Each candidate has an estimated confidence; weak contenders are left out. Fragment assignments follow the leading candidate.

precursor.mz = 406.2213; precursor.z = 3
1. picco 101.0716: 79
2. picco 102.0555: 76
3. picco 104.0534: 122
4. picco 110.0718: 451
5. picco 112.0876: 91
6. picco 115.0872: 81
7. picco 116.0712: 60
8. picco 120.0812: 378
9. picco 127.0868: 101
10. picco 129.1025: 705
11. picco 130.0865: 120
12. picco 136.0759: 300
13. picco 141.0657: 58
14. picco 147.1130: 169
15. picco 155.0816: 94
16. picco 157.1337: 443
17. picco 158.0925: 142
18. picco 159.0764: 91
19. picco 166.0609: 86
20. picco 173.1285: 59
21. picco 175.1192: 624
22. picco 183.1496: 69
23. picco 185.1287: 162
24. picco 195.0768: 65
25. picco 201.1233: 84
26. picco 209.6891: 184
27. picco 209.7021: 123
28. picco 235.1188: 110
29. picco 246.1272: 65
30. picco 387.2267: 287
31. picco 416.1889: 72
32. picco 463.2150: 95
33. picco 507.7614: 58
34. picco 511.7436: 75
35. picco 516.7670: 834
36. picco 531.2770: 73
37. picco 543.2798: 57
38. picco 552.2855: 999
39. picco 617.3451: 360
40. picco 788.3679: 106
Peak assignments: y10^2+ (552.2855) | y9^2+ (516.7670) | y1 (175.1192) | a2 (157.1337) | y5 (617.3451) | y6^2+ (387.2267) | b2 (185.1287) | y1-NH3 (158.0925) | immonium M (104.0534) | immonium R-NH3 (112.0876) | int. GSDR (416.1889) | y9-H2O^2+ (507.7614) | y10-H2O^2+ (543.2798)
Top candidate: LAGSDRPLTMR (near certain)
Mass error: +2.2 ppm
Intensity explained: 52%
Bond coverage: 5 of 10
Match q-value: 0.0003
Measured neutral mass: 1215.642 Da
Residues whose order the peaks leave open: G3-D5, P7-M10

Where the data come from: Organism of origin: Macrostomum lignano. Proteins were proteolysed with trypsin. The peptide ions were fragmented by HCD; the mass spectrometer was Q Exactive.